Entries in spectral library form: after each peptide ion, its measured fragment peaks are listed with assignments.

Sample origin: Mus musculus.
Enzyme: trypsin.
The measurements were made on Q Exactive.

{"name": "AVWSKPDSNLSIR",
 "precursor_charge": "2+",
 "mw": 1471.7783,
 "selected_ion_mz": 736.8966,
 "peaks": [[901.474, 999, "y8"], [159.092, 315, "imm(W)"], [689.394, 195, "y6"], [1116.604, 169, "y10"], [216.134, 66, "int(SK)"], [274.119, 65, "int(WS)"], [357.191, 65, "b3"], [143.118, 60, "a2"], [515.287, 48, "y9(2+)"], [175.119, 48, "y1"], [171.113, 47, "b2"], [258.160, 39]]}
Confidence: 0.99

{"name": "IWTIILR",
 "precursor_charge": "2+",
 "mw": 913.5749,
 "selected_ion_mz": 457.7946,
 "peaks": [[615.418, 999, "y5"], [801.500, 333, "y6"], [141.102, 321], [272.176, 247, "a2"], [175.119, 164, "y1"], [514.371, 147, "y4"], [159.092, 127, "imm(W)"], [130.066, 118], [783.488, 111, "y6-H2O"], [187.144, 110], [401.287, 106, "y3"], [288.204, 91, "y2"], [571.393, 56], [384.262, 51, "y3-NH3"], [768.521, 48], [271.177, 45, "y2-NH3"], [187.087, 44], [383.734, 43], [132.081, 41], [300.170, 40, "b2"], [156.113, 33], [328.224, 31, "int(TII)"], [229.596, 30], [227.667, 29]]}
Confidence: 0.99

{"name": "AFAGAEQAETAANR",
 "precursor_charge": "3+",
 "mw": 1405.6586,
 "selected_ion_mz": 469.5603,
 "peaks": [[532.284, 999, "y5"], [191.118, 860, "a2"], [661.327, 548, "y6"], [360.199, 488, "y3"], [431.236, 467, "y4"], [628.341, 356], [732.365, 343, "y7"], [219.113, 334, "b2"], [283.111, 273], [175.119, 267, "y1"], [643.316, 253, "y6-H2O"], [258.109, 199, "int(EQ)"], [155.082, 192, "int(TA-H2O)"], [329.146, 174, "int(AEQ)"], [311.135, 171, "int(AEQ-H2O)"], [272.136, 165], [714.353, 164, "y7-H2O"], [531.288, 164], [201.087, 126, "int(AE)"], [200.103, 90, "int(QA)"], [390.213, 89, "a5"], [842.412, 81, "y8-H2O"], [289.162, 75, "y2"], [458.204, 70], [173.093, 69, "int(TA)"], [860.420, 65, "y8"], [240.097, 64, "int(EQ-H2O)"], [843.395, 62, "y8-NH3"], [284.124, 61], [418.208, 60, "b5"], [989.466, 56, "y9"], [255.108, 54], [686.501, 54], [412.184, 53], [372.882, 51], [427.854, 50], [213.087, 49], [266.113, 48], [373.188, 48], [294.108, 47], [276.134, 46, "int(FAG)"], [319.177, 45], [130.050, 44], [195.076, 44], [136.076, 38], [209.786, 36], [159.077, 33], [169.133, 32], [145.097, 30, "int(TA-CO)"]]}
Confidence: 0.98